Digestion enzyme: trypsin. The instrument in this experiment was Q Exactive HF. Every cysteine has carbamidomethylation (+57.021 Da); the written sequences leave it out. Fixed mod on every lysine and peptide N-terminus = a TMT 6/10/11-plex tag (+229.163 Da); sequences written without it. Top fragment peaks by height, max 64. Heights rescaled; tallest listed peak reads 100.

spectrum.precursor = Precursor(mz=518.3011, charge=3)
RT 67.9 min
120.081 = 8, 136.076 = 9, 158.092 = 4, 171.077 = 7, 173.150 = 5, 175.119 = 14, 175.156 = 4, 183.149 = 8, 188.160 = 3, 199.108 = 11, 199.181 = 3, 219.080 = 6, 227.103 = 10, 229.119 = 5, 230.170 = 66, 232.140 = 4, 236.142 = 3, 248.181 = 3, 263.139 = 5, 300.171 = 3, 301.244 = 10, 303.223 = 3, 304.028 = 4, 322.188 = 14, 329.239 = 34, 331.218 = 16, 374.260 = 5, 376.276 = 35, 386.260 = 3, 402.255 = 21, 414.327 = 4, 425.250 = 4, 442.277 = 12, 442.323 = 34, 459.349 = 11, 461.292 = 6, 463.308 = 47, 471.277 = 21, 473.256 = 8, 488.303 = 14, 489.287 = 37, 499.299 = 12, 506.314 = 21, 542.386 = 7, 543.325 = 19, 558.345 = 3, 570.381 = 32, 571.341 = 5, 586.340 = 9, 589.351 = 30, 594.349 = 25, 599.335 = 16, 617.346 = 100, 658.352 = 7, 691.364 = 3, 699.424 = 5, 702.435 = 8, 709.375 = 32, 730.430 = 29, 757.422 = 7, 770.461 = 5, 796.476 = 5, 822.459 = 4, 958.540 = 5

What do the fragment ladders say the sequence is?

The precursor appears at m/z 518.3011 with charge 3+; its neutral mass is 1551.881 Da.

y series | from C-terminus | start H2O + H+ (19.018):
y1 175.119: +156.101 = R
y2 232.140: +57.021 = G
y4 442.277: +210.137 = a gap (could be L/I + P, in either order)
y5 543.325: +101.048 = T
y6 658.352: +115.027 = D
y7 757.422: +99.070 = V
From the final y ion to the whole peptide (MH+): 795.47 = a gap (residues unknown)

The b-ion series, read from the N-terminus, with a start of 1.007 (one proton):
b1 329.239: +328.232 = V with the terminal +229.16
b2 442.323: +113.084 = L/I
b3 570.381: +128.058 = Q
b5 796.476: +226.095 = a gap (could be E + P, in either order)

So far the sequence reads VLQ<gap 226.095>VDT<gap 210.137>GR, with masses in place of the unread parts. Leu and Ile weigh the same, so both are written L.

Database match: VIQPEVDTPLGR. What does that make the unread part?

226.095 = PE (calculated 226.095)
210.137 = PL (calculated 210.137)
Its calculated mass is 1551.882 Da, and the precursor gives 1551.881.

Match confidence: 99%
Assigned peaks: y1-NH3 (158.09) | y1 (175.12) | whole tag (230.17) | y2 (232.14) | a1 (301.24) | b1 (329.24) | a2 (414.33) | y4-NH3 (425.25) | y4 (442.28) | b2 (442.32) | a3 (542.39) | y5 (543.33) | b3 (570.38) | y6 (658.35) | y7 (757.42) | b5 (796.48)